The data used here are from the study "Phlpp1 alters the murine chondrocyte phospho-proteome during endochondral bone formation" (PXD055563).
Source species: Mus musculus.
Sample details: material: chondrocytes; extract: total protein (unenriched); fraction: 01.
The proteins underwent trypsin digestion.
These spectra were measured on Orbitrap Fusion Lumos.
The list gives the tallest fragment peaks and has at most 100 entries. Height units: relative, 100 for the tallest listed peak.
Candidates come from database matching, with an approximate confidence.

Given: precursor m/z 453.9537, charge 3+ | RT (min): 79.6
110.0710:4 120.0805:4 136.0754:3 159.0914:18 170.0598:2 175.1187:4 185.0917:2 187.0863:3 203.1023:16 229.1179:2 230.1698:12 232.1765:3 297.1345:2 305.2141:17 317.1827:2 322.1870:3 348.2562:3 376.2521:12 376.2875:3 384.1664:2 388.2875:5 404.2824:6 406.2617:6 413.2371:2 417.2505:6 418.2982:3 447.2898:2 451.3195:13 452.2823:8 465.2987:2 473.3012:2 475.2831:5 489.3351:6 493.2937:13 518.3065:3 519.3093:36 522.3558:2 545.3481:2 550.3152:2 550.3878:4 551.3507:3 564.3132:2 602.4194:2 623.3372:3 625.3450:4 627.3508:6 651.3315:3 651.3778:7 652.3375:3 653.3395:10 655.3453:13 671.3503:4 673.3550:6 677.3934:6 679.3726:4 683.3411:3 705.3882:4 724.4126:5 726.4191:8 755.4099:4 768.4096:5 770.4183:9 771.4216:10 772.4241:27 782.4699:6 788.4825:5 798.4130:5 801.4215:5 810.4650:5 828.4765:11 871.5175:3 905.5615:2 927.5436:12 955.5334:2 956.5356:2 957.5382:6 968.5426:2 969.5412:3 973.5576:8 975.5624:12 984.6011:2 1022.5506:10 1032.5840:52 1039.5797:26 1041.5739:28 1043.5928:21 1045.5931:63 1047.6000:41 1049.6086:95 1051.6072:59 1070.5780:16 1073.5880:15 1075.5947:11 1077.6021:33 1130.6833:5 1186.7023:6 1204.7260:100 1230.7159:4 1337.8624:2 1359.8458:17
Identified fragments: 451.3195 is y1 +K(+304.21), 550.3878 is y2 +V, 871.5175 is y5 +LGE(+21.98), 984.6011 is y6 +I, 376.2521 is b1 +(+304.21)-A, 489.3351 is b2 +I, 602.4194 is b3 +L, 810.4650 is b5 +GE(+21.98), 348.2562 is a1, 782.4699 is a5, 1359.8458 is precursor, 305.2141 is cleaved tag
First choice: (+304.21)-AILGEVK(+304.21) and a sodium ion in place of a proton (+21.982 Da), position not fixed by the fragments
Reliability: 0.40
Precursor neutral mass: 1358.839 Da